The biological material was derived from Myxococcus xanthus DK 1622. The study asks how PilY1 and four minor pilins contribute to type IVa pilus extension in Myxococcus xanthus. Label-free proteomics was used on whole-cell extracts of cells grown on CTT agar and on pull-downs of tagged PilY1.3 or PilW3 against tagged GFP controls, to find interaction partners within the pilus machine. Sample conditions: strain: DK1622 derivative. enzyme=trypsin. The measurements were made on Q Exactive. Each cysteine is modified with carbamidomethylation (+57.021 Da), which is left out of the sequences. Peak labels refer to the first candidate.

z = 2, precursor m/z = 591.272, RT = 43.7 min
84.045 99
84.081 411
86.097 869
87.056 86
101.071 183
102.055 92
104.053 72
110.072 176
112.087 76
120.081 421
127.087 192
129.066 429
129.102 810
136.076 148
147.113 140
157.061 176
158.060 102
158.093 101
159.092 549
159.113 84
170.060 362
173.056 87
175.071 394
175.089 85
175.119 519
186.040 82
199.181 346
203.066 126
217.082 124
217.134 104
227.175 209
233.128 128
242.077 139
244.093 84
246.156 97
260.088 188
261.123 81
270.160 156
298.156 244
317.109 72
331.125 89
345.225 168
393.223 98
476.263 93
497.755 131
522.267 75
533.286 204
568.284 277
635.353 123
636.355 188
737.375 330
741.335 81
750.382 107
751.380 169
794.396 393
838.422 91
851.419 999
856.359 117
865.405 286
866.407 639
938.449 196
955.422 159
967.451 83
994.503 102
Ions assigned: 175.119 = y1 +R; 345.225 = y3 +GL; 476.263 = y4 +M; 533.286 = y5 +G; 737.375 = y7 +FG; 794.396 = y8 +G; 851.419 = y9 +G; 938.449 = y10 +S; 129.066 = b2 +AG; 244.093 = b3 +N[Deamidated]; 331.125 = b4 +S; 158.093 = y1-NH3; 101.071 = a2; 242.077 = GN[Deamidated]S-H2O internal; 260.088 = GN[Deamidated]S internal; 317.109 = GN[Deamidated]SG internal; 86.097 = imm. L/I; 104.053 = imm. M; 112.087 = imm. R-NH3; 120.081 = imm. F
Leading candidate: AGN[Deamidated]SGGFGGMGLR, probability 0.98
Mods: deamidation on N3
Share of listed intensity explained: 40%
Backbone bonds with an ion: 9 of 12
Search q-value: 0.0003
From protein: FHA domain/TonB domain protein (MXAN_4867, Q1D2U8)
Residues: 474-486
Residues the ladder does not order: A1-G2, F7-G8, G11-L12